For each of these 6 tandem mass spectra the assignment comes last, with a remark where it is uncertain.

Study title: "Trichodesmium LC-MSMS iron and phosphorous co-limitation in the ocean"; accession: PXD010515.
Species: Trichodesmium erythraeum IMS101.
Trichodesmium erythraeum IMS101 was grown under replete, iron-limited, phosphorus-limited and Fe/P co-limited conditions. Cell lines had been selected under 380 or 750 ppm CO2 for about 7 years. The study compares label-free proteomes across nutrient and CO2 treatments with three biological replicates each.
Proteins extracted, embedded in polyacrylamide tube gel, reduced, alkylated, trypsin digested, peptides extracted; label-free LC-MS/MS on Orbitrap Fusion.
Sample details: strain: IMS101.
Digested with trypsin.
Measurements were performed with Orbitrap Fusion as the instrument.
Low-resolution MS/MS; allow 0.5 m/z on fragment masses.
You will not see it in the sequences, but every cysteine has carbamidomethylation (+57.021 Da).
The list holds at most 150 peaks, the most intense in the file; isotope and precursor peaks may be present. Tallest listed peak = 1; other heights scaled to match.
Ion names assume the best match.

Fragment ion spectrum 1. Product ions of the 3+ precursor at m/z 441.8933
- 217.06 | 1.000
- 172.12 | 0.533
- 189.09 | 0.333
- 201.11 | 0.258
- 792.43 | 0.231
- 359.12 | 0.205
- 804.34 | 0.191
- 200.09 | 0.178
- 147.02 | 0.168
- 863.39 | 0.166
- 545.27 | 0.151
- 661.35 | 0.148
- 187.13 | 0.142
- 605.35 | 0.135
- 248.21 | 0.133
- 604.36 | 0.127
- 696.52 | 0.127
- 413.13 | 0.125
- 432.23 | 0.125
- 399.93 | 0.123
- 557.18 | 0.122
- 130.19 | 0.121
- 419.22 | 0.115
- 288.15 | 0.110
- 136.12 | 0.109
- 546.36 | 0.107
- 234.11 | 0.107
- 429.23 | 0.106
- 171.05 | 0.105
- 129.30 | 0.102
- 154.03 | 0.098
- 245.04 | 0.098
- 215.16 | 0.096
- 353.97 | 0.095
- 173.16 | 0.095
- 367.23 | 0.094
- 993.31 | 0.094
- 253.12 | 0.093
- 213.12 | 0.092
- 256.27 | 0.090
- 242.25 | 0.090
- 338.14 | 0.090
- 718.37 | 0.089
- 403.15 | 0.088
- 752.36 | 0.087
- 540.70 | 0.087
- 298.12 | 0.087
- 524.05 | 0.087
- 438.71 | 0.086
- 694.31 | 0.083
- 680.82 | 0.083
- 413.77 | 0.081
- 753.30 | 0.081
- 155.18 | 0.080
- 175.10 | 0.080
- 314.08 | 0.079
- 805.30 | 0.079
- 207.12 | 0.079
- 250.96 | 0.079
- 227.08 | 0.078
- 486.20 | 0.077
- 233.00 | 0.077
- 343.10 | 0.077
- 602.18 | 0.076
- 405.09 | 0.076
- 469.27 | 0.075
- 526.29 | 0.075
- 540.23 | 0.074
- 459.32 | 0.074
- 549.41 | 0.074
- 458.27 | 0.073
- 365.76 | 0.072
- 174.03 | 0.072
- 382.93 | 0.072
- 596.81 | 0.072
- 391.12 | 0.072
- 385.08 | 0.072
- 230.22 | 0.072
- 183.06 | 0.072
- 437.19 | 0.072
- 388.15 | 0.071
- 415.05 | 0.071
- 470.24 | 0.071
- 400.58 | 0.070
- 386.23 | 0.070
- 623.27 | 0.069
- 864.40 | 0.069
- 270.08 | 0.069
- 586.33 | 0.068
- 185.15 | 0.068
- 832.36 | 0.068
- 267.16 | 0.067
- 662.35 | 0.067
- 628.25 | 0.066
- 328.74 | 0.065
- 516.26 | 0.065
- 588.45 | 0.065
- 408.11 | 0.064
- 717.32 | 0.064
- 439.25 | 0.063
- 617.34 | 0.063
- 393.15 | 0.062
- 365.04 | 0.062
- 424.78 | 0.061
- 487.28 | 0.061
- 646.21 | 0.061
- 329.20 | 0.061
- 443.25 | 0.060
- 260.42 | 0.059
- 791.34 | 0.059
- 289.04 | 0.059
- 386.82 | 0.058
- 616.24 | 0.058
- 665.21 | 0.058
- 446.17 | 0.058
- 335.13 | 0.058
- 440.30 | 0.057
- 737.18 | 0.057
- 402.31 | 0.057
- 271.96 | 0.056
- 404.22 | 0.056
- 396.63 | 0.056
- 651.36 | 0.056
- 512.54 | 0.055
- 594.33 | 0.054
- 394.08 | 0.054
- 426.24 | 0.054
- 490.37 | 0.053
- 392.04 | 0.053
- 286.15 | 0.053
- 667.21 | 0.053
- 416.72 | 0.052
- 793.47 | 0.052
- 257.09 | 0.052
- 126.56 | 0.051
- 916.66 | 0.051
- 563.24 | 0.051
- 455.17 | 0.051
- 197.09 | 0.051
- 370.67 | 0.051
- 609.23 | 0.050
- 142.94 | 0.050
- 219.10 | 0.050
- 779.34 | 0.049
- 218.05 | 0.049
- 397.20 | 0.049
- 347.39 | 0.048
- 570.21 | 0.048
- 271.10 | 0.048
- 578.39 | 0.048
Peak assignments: nothing assigned
ID: unassigned

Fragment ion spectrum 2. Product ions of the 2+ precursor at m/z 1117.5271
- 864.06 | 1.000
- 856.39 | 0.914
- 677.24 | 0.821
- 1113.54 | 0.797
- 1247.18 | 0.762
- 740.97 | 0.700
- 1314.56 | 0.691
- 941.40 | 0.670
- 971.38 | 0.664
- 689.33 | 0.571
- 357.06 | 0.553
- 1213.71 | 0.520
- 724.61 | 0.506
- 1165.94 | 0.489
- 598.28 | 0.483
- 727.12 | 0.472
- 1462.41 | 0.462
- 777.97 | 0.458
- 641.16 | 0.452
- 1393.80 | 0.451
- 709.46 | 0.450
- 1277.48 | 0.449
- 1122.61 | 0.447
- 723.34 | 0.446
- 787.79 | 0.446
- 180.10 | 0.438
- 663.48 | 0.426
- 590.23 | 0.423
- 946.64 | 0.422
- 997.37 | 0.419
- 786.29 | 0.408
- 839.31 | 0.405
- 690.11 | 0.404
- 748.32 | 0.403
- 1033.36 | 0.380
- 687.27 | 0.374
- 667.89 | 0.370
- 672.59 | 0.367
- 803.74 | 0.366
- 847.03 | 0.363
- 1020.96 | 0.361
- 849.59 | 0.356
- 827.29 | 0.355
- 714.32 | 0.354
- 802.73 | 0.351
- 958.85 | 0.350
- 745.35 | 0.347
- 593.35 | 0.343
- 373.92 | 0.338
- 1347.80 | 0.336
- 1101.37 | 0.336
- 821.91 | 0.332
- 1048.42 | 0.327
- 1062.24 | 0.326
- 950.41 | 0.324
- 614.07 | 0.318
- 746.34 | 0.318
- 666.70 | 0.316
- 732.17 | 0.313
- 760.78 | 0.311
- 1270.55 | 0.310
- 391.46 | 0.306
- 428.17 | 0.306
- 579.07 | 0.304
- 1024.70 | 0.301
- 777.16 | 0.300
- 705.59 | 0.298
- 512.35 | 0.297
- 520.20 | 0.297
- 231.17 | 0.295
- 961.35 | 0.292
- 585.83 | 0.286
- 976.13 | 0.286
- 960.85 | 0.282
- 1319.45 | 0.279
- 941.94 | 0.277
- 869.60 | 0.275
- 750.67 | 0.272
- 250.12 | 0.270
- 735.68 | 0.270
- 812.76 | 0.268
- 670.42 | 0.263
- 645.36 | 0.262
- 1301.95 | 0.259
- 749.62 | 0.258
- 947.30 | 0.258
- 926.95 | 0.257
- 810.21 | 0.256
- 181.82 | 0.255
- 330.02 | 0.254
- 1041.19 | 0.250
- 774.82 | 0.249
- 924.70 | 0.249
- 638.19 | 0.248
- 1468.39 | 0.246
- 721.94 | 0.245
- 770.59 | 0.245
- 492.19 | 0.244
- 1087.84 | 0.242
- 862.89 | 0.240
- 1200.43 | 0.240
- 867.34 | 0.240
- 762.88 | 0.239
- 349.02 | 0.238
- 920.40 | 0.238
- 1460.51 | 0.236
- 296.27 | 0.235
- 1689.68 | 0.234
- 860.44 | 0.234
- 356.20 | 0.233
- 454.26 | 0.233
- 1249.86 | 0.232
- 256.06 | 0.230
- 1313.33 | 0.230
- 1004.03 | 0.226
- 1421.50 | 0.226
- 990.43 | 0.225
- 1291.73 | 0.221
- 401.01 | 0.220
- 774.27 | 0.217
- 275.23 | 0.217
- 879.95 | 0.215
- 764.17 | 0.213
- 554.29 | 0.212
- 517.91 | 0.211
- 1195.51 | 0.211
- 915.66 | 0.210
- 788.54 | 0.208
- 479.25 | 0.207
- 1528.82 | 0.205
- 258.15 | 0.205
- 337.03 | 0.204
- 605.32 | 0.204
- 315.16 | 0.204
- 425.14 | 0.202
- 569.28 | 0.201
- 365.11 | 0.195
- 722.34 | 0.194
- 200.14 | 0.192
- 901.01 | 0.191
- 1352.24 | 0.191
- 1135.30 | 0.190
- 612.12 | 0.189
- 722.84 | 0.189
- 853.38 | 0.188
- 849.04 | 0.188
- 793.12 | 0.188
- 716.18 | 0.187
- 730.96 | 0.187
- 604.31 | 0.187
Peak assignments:
* 258.15 = y2-17
* 275.23 = y2
* 356.20 = y3-18
* 401.01 = b4
* 590.23 = y5
* 689.33 = y6
* 860.44 = y15(2+)
* 920.40 = b8
* 1113.54 = y10
* 1200.43 = y11 or b11-18
* 1314.56 = y12
ID: AEAENELYNSPPTEVSEVQK
Confidence: low

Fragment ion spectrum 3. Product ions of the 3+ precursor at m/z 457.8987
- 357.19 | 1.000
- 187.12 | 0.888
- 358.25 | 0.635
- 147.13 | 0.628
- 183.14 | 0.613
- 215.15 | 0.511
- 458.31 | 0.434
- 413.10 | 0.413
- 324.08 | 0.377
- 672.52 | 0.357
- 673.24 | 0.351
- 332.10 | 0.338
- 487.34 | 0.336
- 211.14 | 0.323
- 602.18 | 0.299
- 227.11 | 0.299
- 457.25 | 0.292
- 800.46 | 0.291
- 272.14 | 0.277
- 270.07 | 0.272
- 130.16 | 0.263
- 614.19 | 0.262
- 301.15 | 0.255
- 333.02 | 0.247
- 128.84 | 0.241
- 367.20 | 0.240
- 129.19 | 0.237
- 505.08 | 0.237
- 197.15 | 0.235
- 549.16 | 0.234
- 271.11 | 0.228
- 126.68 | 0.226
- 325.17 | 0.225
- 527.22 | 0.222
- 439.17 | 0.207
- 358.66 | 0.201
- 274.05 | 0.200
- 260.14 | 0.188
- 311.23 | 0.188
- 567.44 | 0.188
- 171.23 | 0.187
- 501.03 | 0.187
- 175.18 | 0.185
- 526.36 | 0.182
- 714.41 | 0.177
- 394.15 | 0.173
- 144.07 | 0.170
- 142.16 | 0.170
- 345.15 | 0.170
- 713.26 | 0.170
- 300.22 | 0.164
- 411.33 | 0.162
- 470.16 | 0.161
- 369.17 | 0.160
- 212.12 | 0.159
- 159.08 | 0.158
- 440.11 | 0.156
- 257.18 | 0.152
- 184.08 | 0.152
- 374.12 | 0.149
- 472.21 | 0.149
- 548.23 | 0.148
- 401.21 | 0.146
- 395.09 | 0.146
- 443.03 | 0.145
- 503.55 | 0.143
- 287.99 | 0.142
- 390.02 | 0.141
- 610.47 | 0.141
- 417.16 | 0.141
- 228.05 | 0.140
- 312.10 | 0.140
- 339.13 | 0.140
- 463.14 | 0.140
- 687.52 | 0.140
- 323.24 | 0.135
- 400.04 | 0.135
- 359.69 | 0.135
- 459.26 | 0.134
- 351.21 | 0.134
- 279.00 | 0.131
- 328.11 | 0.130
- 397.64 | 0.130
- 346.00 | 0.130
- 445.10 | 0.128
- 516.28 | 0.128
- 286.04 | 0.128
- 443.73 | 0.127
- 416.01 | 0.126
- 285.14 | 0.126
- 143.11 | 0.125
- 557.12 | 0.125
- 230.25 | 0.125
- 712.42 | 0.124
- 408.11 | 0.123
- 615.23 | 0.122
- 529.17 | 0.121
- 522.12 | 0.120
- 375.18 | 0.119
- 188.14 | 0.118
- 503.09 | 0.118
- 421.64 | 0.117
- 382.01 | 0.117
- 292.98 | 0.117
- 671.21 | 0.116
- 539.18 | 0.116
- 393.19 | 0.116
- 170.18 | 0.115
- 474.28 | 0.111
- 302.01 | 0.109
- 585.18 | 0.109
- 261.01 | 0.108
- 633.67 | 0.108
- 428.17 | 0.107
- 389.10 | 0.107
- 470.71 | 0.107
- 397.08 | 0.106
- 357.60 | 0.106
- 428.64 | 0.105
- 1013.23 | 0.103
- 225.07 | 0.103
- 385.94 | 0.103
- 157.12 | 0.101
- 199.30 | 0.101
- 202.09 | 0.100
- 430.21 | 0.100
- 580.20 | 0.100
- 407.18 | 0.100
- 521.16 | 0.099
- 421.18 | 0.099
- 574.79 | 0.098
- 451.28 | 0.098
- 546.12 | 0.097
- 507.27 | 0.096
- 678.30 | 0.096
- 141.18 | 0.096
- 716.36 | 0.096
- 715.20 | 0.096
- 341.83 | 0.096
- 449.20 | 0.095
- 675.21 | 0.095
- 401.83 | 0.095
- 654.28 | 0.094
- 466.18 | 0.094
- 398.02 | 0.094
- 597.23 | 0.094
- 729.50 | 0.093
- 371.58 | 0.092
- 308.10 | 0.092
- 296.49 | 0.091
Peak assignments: nothing assigned
ID: unknown

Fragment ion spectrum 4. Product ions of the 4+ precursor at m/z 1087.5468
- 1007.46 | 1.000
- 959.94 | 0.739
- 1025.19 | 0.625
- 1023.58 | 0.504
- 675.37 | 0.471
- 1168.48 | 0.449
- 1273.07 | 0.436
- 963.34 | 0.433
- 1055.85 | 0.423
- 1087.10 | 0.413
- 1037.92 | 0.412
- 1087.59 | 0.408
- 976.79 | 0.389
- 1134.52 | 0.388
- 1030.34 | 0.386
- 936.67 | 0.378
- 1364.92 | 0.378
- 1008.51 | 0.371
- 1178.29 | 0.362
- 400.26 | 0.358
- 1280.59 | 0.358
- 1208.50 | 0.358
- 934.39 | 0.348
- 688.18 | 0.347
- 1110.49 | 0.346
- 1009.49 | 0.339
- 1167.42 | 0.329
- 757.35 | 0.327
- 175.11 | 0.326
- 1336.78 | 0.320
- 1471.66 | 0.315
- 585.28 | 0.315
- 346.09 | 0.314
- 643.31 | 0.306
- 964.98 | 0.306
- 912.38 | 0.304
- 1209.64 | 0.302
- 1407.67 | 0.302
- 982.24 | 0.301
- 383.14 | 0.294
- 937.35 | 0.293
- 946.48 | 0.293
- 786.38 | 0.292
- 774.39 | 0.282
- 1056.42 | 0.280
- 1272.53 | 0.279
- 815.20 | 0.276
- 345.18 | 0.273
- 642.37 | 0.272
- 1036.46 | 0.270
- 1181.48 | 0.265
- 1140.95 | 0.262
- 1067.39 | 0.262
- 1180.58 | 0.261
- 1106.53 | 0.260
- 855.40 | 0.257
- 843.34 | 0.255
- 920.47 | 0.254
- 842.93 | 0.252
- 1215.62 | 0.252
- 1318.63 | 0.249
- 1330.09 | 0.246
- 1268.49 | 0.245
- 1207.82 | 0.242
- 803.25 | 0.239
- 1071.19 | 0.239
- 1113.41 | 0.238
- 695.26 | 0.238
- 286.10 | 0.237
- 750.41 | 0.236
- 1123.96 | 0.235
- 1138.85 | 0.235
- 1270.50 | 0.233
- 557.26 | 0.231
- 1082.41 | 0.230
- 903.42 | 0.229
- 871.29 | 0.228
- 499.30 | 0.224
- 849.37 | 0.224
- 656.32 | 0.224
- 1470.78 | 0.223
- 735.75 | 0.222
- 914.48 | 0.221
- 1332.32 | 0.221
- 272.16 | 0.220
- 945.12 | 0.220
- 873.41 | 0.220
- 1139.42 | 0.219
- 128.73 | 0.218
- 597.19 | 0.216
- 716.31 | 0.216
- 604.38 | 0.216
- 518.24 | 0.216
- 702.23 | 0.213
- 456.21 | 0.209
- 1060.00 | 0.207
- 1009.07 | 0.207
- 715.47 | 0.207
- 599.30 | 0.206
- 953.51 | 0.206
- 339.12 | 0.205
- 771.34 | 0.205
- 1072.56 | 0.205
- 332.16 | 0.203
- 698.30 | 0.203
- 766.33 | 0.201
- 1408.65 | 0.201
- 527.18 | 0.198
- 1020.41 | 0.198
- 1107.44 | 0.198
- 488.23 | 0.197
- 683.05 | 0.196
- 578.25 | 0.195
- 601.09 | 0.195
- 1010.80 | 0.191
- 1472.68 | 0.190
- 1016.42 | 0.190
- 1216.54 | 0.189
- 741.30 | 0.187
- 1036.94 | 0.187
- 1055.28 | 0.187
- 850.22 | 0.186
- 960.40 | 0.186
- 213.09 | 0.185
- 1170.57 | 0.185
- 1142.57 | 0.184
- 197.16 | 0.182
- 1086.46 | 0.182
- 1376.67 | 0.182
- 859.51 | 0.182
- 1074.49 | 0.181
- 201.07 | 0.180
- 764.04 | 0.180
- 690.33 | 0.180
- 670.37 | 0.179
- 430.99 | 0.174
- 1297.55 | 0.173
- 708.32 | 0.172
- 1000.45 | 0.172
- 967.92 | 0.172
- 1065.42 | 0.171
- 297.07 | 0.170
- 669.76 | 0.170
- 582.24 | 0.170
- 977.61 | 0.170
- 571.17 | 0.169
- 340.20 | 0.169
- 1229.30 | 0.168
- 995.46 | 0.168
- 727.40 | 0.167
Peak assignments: nothing assigned
ID: no peptide assigned

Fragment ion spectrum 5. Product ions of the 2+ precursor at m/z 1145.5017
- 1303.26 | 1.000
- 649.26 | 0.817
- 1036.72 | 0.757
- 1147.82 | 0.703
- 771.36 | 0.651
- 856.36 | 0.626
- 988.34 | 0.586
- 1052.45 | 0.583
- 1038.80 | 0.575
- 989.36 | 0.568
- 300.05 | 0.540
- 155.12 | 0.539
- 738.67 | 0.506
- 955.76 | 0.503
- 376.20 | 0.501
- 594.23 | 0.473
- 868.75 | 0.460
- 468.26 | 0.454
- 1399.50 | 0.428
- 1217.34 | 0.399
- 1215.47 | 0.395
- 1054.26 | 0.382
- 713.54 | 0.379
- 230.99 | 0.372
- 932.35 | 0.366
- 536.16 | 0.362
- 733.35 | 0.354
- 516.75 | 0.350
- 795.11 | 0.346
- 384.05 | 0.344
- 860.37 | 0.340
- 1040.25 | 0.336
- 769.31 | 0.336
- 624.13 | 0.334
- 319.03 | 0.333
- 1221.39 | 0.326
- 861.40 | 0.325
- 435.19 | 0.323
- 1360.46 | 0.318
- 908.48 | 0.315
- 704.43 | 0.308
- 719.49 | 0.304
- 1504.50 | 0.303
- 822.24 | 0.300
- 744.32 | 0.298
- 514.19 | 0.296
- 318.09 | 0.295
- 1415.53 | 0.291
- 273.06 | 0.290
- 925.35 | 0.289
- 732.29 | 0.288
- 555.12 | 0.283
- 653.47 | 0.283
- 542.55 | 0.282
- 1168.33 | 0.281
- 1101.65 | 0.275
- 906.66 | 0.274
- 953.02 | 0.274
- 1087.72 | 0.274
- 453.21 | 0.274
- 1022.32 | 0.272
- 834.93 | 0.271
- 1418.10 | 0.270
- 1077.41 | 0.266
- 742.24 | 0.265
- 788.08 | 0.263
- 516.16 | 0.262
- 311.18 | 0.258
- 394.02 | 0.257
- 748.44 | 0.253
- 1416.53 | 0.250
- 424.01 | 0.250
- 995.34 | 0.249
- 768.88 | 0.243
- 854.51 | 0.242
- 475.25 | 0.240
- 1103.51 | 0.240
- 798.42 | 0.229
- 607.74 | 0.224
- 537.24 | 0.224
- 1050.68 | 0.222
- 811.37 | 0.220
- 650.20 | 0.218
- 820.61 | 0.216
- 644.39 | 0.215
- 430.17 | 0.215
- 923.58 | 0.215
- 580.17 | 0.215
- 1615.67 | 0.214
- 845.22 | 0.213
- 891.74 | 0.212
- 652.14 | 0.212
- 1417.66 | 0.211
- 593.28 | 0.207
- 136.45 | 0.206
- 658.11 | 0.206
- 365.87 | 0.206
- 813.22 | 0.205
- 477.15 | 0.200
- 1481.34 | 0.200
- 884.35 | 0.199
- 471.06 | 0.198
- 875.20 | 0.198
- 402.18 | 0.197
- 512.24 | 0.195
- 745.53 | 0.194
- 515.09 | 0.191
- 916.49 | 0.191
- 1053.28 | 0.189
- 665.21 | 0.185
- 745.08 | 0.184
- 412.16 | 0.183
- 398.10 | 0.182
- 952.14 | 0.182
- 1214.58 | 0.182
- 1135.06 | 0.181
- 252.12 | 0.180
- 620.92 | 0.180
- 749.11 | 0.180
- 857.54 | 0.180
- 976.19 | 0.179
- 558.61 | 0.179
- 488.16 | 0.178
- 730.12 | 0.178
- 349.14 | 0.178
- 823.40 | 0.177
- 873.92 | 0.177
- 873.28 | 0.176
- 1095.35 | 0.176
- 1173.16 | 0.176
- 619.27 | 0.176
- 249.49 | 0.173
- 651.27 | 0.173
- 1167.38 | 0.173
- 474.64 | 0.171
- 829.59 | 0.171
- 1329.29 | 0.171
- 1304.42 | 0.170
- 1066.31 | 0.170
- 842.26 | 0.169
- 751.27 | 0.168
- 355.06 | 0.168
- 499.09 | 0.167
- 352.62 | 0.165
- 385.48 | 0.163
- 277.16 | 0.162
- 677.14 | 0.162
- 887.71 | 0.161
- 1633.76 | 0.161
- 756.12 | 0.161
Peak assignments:
* 230.99 = b2
* 300.05 = b3-18
* 318.09 = b3
* 319.03 = y3
* 376.20 = y4
* 453.21 = a4
* 536.16 = y5
* 594.23 = b5
* 649.26 = y6
* 650.20 = y6 isotope
* 995.34 = y9 or b9
* 1052.45 = y10
* 1053.28 = y10 isotope
* 1167.38 = y11
ID: VMSYIESGQQDGAQM(ox)LCGGSR
Confidence: fairly high

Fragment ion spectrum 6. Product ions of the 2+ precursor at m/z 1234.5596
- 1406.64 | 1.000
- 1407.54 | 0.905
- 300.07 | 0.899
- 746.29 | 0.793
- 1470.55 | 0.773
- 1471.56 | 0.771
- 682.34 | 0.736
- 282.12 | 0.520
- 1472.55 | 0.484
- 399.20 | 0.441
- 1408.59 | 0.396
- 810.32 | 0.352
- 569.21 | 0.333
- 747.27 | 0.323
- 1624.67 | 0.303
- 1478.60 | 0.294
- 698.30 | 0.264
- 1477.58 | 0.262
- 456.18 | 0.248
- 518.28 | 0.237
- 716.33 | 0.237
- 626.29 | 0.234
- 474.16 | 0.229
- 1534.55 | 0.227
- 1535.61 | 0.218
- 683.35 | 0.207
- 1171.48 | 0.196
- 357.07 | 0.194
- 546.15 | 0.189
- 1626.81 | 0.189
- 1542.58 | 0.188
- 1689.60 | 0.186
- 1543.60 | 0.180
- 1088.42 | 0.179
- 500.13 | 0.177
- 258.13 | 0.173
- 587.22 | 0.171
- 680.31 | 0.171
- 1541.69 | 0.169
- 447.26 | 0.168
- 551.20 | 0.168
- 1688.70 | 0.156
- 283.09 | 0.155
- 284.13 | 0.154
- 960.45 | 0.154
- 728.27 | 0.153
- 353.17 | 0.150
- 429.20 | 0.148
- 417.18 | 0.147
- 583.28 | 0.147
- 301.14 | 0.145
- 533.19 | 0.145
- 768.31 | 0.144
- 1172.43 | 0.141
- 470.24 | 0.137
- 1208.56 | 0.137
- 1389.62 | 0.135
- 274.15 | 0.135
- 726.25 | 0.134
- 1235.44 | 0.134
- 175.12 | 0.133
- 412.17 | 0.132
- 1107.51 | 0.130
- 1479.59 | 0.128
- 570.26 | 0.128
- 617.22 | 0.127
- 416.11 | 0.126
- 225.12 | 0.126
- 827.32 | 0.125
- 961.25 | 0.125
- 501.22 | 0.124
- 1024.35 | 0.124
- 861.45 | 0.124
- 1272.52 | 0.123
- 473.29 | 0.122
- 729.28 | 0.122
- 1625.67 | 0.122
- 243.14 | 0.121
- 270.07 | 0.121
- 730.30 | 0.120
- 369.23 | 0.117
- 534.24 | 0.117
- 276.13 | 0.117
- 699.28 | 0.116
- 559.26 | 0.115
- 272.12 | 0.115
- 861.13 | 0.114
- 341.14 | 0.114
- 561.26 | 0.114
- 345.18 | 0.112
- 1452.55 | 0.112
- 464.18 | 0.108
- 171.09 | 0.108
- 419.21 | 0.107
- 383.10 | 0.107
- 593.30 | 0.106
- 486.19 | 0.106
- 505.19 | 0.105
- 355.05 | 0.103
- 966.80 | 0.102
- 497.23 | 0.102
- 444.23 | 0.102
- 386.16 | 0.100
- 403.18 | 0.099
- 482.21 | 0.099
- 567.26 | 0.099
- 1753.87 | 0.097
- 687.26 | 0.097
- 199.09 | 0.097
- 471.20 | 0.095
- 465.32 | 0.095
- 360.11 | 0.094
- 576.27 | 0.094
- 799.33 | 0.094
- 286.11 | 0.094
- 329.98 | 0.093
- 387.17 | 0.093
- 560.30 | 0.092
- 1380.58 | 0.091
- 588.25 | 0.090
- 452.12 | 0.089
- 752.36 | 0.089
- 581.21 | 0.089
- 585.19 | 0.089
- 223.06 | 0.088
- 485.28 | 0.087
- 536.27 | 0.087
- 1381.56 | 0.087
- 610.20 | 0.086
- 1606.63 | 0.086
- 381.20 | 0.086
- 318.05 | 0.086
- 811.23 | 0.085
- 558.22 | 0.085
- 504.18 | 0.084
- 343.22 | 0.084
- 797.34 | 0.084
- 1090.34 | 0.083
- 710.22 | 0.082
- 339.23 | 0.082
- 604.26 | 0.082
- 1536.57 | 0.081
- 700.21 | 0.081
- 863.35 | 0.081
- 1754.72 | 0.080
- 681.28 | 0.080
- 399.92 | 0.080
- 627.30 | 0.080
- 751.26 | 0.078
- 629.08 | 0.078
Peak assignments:
* 175.12 = y1
* 199.09 = b2-18
* 274.15 = y2
* 300.07 = b3-18
* 318.05 = b3
* 399.20 = b4-18
* 403.18 = y3-18
* 417.18 = b4
* 456.18 = b5-18
* 474.16 = b5
* 551.20 = y4-17
* 559.26 = a6
* 569.21 = b6-18
* 570.26 = b6-18 isotope
* 587.22 = b6
* 698.30 = b7-18
* 699.28 = b7-18 isotope
* 716.33 = b7
* 810.32 = y7
* 811.23 = y7 isotope
* 863.35 = b8
* 1088.42 = y9
* 1380.58 = b13
* 1381.56 = b13 isotope
* 1534.55 = y13
* 1535.61 = y13 isotope
ID: DTTVGLEFAPTTFYDGQGM(ox)M(ox)VR
Confidence: fairly high